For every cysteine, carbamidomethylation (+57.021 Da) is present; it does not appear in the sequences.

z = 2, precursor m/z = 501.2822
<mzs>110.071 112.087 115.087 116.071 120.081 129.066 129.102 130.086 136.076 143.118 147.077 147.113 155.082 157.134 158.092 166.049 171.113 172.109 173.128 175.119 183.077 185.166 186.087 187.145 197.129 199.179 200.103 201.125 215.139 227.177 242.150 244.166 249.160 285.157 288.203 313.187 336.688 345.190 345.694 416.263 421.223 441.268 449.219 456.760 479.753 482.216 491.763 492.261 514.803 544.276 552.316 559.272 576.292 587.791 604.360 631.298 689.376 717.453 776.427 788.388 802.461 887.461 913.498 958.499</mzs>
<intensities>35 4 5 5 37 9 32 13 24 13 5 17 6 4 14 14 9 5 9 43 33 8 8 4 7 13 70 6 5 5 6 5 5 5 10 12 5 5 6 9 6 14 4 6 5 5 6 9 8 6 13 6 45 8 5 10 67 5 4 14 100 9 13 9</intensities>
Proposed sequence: AQLLCQLR - 99%
Error: +1.1 ppm; Intensity explained: 51%; Backbone bonds with an ion: 6 of 7; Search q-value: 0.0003; Organism: Homo sapiens
Peak assignments: 175.119 = y1, 288.203 = y2, 416.263 = y3, 576.292 = y4, 689.376 = y5, 345.190 = y5^2, 802.461 = y6, 200.103 = b2, 313.187 = b3, 158.092 = y1-NH3, 559.272 = y4-NH3, 913.498 = y7-NH3, 183.077 = b2-NH3, 172.109 = a2, 199.179 = internal LL-CO, 227.177 = internal LL, 242.150 = internal QL, 112.087 = imm R-NH3

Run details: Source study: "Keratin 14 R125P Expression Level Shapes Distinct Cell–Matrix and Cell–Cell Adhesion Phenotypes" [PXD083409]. Species of origin: Homo sapiens. Recorded for this sample: material: integrin adhesion complexes from keratinocytes; time: 72 h culture; extract: DTBP-crosslinked integrin adhesion complex isolation, in-gel trypsin digestion. Proteins were digested with trypsin. Tandem mass spectra were obtained on Q Exactive HF.